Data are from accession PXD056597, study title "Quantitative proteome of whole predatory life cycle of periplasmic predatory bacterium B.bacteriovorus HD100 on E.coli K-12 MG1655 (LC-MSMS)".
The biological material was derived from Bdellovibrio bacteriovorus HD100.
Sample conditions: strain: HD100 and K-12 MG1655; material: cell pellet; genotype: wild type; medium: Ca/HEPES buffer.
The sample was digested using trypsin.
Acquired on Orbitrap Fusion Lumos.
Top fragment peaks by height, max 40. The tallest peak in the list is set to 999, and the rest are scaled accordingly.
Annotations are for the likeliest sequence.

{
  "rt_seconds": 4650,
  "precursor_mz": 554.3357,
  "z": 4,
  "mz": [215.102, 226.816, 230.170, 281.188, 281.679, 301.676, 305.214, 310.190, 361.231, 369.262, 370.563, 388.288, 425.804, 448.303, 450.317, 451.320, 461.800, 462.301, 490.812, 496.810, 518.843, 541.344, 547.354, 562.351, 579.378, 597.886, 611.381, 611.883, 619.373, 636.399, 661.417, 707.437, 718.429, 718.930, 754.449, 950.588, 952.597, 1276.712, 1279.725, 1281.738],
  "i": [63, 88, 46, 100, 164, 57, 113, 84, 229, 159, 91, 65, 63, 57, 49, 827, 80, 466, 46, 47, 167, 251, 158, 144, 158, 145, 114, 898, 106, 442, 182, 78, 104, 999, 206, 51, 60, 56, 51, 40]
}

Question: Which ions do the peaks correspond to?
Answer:
451.320,y1
579.378,y2
636.399,y3
707.437,y4
369.262,b1^2+
462.301,b2^2+
611.883,b4^2+
661.417,b5^2+
718.930,b6^2+
754.449,b7^2+
562.351,y2-NH3
281.679,y2-NH3^2+
619.373,y3-NH3
310.190,y3-NH3^2+
215.102,internal-VD
305.214,cleaved tag

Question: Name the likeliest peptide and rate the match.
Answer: (+304.21)-K(+304.21)WWIVDAAGQK(+304.21)
Estimated confidence: 0.98

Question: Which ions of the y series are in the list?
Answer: y1, y2, y3 and y4.

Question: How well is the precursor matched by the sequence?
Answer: Using the theoretical m/z of 554.3358, one obtains an error of -0.2 ppm.

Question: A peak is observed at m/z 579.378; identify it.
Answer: The identity of the m/z 579.378 peak is y2: the last 2 residues (QK), charge 1+.